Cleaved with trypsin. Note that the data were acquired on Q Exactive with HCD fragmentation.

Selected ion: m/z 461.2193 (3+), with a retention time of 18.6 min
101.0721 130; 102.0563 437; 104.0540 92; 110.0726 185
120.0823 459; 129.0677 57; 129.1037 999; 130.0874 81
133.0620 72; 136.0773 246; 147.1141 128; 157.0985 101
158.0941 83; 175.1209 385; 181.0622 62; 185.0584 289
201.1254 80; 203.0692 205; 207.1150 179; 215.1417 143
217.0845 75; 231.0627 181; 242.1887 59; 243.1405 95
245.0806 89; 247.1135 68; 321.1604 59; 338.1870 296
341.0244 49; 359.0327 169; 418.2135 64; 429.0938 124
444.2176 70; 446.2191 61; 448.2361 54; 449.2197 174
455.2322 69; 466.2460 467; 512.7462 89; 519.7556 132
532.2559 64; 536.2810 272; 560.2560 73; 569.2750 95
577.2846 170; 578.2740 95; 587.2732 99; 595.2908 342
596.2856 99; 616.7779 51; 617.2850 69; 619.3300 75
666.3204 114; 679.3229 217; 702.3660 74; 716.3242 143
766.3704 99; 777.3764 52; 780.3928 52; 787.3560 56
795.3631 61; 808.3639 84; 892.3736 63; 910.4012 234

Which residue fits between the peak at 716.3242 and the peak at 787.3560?
Subtraction gives 71.0318, which matches the residue mass of alanine (A) (71.0371).

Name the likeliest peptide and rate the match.
DDLKDEAEQYR
How sure: secure

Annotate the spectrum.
{"y_3+": 466.2460, "Imm-E": 102.0563, "y_1+": 175.1209, "y_4+": 595.2908, "y_2+": 338.1870, "Imm-Y": 136.0773, "y_7+": 910.4012, "a_2+": 203.0692, "b_2+": 231.0627, "y_3-NH3+": 449.2197, "y_4-H2O+": 577.2846, "b_6+": 716.3242, "y_8++": 519.7556, "Imm-Q": 101.0721, "b_5+": 587.2732, "y_1-NH3+": 158.0941, "y_2-NH3+": 321.1604, "b_7+": 787.3560, "y_3-H2O+": 448.2361}

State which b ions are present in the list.
b2, b5, b6 and b7.

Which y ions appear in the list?
y1, y2, y3, y4, y7 and y8.